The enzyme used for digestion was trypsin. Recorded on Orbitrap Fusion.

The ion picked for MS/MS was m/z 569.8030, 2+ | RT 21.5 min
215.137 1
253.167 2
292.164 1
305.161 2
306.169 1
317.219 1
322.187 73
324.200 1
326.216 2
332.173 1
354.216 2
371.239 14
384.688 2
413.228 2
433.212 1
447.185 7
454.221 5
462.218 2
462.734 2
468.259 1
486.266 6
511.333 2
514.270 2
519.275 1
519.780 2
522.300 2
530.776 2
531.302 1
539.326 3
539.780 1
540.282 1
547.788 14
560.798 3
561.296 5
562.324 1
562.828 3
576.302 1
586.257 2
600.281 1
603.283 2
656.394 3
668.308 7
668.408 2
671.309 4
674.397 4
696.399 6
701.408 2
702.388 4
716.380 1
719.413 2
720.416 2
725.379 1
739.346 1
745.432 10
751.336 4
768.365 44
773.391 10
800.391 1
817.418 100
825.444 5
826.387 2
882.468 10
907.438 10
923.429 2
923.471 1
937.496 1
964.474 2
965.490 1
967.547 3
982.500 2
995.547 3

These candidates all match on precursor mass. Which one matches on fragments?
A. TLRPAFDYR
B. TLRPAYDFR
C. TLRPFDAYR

TLRPAYDFR, labeled B. Count of matched b and y ions: 10 for A, 13 for B and 8 for C.

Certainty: 99%
Identified fragments:
215.14: b2+
305.16: y2-NH3+
322.19: y2+
354.22: b3-NH3+
371.24: b3+
384.69: y6++
447.19: int. PAYD
454.22: y7-NH3++
462.73: y7++
511.33: a5+
519.28: y8++
522.30: b5-NH3+
539.33: b5+
560.80: prec-H2O++
561.30: prec-NH3++
600.28: y4+
671.31: y5+
674.40: a6+
702.39: b6+
751.34: y6-NH3+
768.37: y6+
800.39: b7-NH3+
817.42: b7+
907.44: y7-NH3+
964.47: b8+